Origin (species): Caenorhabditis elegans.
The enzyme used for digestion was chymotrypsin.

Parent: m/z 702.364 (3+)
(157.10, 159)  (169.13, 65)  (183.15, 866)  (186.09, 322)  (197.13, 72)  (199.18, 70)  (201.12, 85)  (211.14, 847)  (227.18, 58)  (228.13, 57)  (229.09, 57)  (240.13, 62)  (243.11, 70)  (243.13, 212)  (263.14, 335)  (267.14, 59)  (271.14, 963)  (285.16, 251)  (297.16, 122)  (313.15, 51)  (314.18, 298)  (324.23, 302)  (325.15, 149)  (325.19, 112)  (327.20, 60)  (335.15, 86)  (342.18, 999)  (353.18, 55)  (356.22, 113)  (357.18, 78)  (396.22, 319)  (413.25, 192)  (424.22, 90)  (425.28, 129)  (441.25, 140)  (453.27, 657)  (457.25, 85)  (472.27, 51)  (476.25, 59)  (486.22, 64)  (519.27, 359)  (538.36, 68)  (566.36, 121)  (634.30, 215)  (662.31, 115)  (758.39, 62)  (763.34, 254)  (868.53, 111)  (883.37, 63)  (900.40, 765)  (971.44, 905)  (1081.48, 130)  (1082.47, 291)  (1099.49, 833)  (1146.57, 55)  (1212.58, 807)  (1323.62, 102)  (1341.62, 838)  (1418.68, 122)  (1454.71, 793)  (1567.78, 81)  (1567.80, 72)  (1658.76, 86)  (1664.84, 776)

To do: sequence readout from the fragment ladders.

Neutral mass 2104.070 Da (precursor m/z 702.364, 3+).

Take water plus a proton (19.018) as the start and read the y series from the C-terminus:
y2 335.15: +316.13 = tentatively C(+57.02) + R, order unknown
y4 519.27: +184.12 = tentatively A + L/I, order unknown
y5 634.30: +115.03 = D
y6 763.34: +129.04 = E
y7 900.40: +137.06 = H
y8 971.44: +71.04 = A
y9 1099.49: +128.05 = Q
y10 1212.58: +113.09 = L/I
y11 1341.62: +129.04 = E
y12 1454.71: +113.09 = L/I
y13 1567.80: +113.09 = L/I
y14 1664.84: +97.04 = P
Last y -> MH+ (whole peptide): 440.24 = an unresolved gap

We read the b series from the N-terminus, starting from a proton (1.007):
b? 157.10: +156.09 = tentatively R, or G + V, order unknown
b? 271.14: +114.04 = N
b? 342.18: +71.04 = A
b? 441.25: +99.07 = V

Partial sequence: {156.09}NAVPLLELQAHED{184.12}{316.13}. I and L are not distinguished.

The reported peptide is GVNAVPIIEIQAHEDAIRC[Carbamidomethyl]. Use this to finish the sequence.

The gap of 156.09 is GV, calculated 156.090.
The gap of 184.12 is AI, calculated 184.121.
The gap of 316.13 is RC[Carbamidomethyl], calculated 316.132.
Its calculated mass is 2104.074 Da, and the precursor gives 2104.070.

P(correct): 99%
What each peak is: y_2 = 335.15, y_4 = 519.27, y_5 = 634.30, y_6 = 763.34, y_7 = 900.40, y_8 = 971.44, y_8^2 = 486.22, y_9 = 1099.49, y_10 = 1212.58, y_11 = 1341.62, y_12 = 1454.71, y_13 = 1567.80, y_14 = 1664.84, b_2 = 157.10, b_3 = 271.14, b_4 = 342.18, b_5 = 441.25, y_7-17 = 883.37, y_9-18 = 1081.48, y_9-17 = 1082.47, y_11-18 = 1323.62, y_11-18^2 = 662.31, b_4-17 = 325.15, b_5-17 = 424.22, a_4 = 314.18, a_5 = 413.25, internal VP-28 = 169.13, internal PI-28 = 183.15, internal NA = 186.09, internal VP = 197.13, internal II-28 = 199.18, internal PI = 211.14, internal II = 227.18, internal IE = 243.13, internal VNA = 285.16, internal PII = 324.23, internal IIE = 356.22, internal PIIE = 453.27, internal PIIEI = 566.36